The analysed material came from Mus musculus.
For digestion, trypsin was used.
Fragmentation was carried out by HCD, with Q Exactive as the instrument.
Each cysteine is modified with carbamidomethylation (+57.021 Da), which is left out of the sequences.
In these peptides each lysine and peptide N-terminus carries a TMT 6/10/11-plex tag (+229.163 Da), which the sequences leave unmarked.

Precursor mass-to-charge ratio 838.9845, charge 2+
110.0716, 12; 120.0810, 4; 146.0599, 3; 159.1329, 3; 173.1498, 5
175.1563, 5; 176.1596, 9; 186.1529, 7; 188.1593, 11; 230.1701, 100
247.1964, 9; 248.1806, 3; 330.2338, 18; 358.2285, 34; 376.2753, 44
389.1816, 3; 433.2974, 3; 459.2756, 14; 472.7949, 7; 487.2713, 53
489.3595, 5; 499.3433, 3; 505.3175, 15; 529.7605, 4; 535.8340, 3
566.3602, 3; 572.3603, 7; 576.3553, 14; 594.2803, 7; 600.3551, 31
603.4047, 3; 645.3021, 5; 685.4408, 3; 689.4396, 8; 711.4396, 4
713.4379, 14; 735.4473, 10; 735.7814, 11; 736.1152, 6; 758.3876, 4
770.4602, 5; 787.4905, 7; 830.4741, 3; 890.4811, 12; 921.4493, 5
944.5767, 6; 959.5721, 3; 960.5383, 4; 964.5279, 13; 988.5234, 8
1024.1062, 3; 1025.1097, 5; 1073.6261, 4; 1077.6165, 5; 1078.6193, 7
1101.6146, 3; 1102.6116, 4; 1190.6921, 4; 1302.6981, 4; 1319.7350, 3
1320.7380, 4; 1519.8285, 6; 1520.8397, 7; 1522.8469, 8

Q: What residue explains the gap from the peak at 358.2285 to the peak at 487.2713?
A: Peak-to-peak difference 129.0428; matches glutamate (E), residue mass 129.0426.

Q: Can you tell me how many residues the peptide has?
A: 10 amino acid residues.

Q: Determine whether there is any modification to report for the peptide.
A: Yep: dioxidation on W6.

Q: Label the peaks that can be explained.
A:
376.28	y1+ +K
505.32	y2+ +E
576.36	y3+ +A
689.44	y4+ +L
964.53	y6+ +GW(+31.99)
1077.62	y7+ +L
1190.69	y8+ +L
1319.74	y9+ +E
358.23	b1+ +Q
487.27	b2+ +E
600.36	b3+ +L
713.44	b4+ +L
770.46	b5+ +G
988.52	b6+ +W(+31.99)
1101.61	b7+ +L
890.48	y5-NH3+
330.23	a1+
459.28	a2+
572.36	a3+
685.44	a4+
960.54	a6+
830.47	p-NH3++
389.18	int(LGW(+31.99))
230.17	cleaved tag
1078.62	y7+ isotope
1102.61	b7+ isotope
1320.74	y9+ isotope

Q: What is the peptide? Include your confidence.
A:
1. QELLGW(+31.99)LAEK: very likely